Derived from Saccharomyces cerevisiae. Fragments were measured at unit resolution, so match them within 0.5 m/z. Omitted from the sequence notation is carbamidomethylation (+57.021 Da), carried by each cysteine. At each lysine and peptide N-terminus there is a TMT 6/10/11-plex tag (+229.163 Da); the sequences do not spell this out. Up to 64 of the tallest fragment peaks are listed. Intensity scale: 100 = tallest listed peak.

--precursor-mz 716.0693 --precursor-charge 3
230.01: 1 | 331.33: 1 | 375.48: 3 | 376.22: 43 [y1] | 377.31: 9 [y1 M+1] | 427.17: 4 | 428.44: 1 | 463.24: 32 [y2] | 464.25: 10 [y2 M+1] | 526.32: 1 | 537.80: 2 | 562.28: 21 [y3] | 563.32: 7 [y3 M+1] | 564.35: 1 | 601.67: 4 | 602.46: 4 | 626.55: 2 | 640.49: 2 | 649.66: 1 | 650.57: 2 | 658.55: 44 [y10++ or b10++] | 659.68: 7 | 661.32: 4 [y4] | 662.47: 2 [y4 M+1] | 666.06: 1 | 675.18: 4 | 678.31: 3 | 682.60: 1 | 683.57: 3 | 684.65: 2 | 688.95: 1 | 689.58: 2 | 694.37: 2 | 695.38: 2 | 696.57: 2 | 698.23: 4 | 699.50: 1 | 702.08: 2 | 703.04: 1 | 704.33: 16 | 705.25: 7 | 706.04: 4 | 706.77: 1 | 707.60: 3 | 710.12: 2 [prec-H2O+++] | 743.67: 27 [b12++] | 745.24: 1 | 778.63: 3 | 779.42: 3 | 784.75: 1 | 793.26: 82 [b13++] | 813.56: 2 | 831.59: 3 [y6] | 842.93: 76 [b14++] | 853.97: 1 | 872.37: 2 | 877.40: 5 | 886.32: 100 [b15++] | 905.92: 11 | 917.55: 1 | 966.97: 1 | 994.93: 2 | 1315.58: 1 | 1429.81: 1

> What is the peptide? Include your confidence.
VAAACENEQLLGVVSK
Probability correct: 0.99

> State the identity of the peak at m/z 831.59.
Peak at m/z 831.59, assigned y6: the last 6 residues (LGVVSK), charge 1+.

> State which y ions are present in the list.
y1, y2, y3, y4 and y6.

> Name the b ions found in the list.
b12, b13, b14 and b15.

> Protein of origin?
MIP18 family protein YHR122W (YHR122W, P38829), residues 210 to 225.